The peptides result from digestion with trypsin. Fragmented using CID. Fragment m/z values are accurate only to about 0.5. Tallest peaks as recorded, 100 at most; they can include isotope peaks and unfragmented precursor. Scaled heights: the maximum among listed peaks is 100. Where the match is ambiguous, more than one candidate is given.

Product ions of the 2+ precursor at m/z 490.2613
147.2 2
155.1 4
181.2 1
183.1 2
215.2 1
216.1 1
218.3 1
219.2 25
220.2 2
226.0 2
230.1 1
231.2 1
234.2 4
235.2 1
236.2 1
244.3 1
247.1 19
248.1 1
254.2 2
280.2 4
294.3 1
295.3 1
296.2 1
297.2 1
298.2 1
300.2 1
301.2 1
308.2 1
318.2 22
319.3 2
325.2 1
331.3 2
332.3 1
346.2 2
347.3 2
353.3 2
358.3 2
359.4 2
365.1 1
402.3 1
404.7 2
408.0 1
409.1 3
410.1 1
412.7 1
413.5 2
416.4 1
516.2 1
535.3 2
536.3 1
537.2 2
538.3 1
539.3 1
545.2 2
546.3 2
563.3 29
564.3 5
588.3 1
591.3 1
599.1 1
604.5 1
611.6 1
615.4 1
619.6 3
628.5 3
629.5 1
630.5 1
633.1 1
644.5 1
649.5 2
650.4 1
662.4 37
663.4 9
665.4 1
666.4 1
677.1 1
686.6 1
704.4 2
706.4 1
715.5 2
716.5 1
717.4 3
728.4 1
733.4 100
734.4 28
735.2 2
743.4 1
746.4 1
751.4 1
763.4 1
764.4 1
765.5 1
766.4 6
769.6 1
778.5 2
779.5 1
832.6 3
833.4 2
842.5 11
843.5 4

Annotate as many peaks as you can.
234.2 y2 +SK | 347.3 y3 +L | 563.3 y5 +ES | 662.4 y6 +V | 733.4 y7 +A | 832.6 y8 +V | 247.1 b2 +M(+15.99)V | 318.2 b3 +A | 545.2 y5-H2O | 219.2 a2 | 564.3 y5 M+1 | 663.4 y6 M+1 | 734.4 y7 M+1

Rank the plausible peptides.
M(+15.99)VAVESLSK
Probability correct: 99%

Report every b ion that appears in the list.
b2 and b3.

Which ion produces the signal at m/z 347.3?
m/z 347.3 is identified as y3, representing the last 3 residues (LSK), charge 1+.

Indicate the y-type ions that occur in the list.
y2, y3, y5, y6, y7 and y8.